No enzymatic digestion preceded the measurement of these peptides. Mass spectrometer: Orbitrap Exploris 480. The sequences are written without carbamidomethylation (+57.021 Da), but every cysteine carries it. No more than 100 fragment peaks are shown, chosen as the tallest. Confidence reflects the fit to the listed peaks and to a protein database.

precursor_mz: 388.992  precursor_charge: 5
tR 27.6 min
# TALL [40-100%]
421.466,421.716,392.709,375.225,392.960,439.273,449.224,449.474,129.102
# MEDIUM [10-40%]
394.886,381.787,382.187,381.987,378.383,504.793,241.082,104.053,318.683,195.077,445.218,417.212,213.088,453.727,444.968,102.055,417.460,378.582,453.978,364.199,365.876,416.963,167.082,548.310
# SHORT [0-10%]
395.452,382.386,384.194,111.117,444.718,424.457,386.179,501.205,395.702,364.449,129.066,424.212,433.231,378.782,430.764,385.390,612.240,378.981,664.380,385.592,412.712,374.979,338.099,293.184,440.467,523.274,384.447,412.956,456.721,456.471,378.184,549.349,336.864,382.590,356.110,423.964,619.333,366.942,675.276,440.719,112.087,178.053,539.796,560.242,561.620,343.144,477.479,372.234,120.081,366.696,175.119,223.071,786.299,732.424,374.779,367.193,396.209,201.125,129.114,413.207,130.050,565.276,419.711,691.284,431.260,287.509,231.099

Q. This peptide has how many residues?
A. 16 residues long.

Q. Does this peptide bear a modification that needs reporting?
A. None to report.

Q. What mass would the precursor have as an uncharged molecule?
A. Neutral mass = 5 × (m/z − 1.00728) = 1939.924 Da.

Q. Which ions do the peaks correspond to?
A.
175.119 y1
318.683 y5^2+
375.225 y6^2+
439.273 y7^2+
293.184 y7^3+
504.793 y8^2+
336.864 y8^3+
548.310 y9^2+
365.876 y9^3+
394.886 y10^3+
433.231 y11^3+
523.274 y13^3+
561.620 y14^3+
619.333 y5-NH3
430.764 y7-NH3^2+
539.796 y9-NH3^2+
241.082 b2-H2O
356.110 b3-H2O
102.055 a1
231.099 a2
385.390 precursor-H2O^5+
386.179 internal DNR
501.205 internal DNRD
104.053 imm M
112.087 imm R-NH3
120.081 imm F
129.114 imm R
385.592 precursor-H2O^5+ M+1

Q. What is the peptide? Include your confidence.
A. EEDNRDSSMKLSFRAR [0.99]

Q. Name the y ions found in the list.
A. y1, y5, y6, y7, y8, y9, y10, y11, y13 and y14.

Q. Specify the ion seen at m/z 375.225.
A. Assignment for m/z 375.225: y6^2+, i.e. the last 6 residues (LSFRAR), charge 2+.

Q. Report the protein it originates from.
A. Chromogranin-A (CHGA, P10645), residues 364 to 379.